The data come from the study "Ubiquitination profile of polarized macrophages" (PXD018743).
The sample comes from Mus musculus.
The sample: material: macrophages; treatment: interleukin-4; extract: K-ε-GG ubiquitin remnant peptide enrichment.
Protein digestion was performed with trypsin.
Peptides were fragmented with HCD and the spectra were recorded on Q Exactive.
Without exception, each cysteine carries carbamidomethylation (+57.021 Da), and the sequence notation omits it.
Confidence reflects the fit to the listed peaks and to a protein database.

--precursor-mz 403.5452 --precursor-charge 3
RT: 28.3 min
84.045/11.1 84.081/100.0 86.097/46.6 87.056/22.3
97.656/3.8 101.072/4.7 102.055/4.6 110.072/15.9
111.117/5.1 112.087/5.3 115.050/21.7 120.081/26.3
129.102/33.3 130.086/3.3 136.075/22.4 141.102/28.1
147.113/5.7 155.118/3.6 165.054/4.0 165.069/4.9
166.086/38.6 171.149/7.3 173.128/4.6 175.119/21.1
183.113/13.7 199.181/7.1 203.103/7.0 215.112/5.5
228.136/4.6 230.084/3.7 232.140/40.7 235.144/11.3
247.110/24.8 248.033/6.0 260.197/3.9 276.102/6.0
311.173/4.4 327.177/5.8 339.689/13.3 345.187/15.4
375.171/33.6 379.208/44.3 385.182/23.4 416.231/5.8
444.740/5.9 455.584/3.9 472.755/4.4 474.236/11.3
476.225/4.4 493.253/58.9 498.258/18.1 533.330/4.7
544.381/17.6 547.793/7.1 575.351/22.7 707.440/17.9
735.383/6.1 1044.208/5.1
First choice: VM[+15.9949]QVK[+114.0429]NFGR
ID confidence: 0.99
Elemental formula: C51H85N17O15S | Monoisotopic mass: 1207.6132 Da | Neutral mass: 1207.614 Da
Fragment assignments:
* 84.045 = Q-NH3 immonium
* 87.056 = N immonium
* 101.072 = Q immonium
* 112.087 = R-NH3 immonium
* 120.081 = F immonium
* 175.119 = y1
* 183.113 = b2-CH4SO
* 215.112 = y2-NH3
* 232.140 = y2
* 247.110 = b2
* 311.173 = b3-CH4SO
* 375.171 = b3
* 379.208 = y3
* 474.236 = b4
* 476.225 = y4-NH3
* 493.253 = y4
* 735.383 = y5